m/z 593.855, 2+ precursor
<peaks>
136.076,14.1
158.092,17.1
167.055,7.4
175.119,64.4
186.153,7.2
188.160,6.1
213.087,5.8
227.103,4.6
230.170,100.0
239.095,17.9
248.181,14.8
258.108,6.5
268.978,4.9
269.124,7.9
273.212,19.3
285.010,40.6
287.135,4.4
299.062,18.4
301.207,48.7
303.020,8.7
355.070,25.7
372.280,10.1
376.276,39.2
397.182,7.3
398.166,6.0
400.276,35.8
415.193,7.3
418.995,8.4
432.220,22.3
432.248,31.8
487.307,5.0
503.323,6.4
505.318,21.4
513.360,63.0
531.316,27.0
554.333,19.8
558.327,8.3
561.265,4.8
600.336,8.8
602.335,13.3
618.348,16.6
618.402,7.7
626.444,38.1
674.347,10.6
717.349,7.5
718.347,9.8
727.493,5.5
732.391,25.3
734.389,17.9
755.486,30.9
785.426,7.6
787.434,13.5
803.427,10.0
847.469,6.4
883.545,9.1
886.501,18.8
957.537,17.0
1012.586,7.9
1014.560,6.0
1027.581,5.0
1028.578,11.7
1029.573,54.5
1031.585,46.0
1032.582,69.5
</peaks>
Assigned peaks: {"y1": 175.12, "y3": 432.22, "y4": 561.27, "y5": 674.35, "y6": 787.43, "y7": 886.50, "b1": 301.21, "b2": 400.28, "b3": 513.36, "b4": 626.44, "b5": 755.49, "b6": 883.55, "b7": 1012.59, "y1-NH3": 158.09, "y2-NH3": 287.14, "y3-NH3": 415.19, "a1": 273.21, "a2": 372.28, "a5": 727.49, "cleaved tag": 230.17}
Rank 1: [+229.1629]-AVLLEQER
Confidence in the match: 0.99
Modifications: a TMT 6/10/11-plex tag on the N-terminus; Theoretical neutral mass: 1185.6920 Da; Bonds covered: 7 of 7; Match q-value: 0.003; Neutral mass: 1185.695 Da; Cleavage: one end was not made by the enzyme

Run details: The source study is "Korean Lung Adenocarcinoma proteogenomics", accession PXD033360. In terms of species, the sample is from Homo sapiens. The sample: material: lung tissue; clinical group: never-smoker lung adenocarcinoma without EGFR or ALK alteration; extract: tryptic peptides, high-pH reversed-phase fraction, global proteome; fraction: 10. Proteins were subjected to digestion with trypsin. Run on Q Exactive, fragmented with HCD.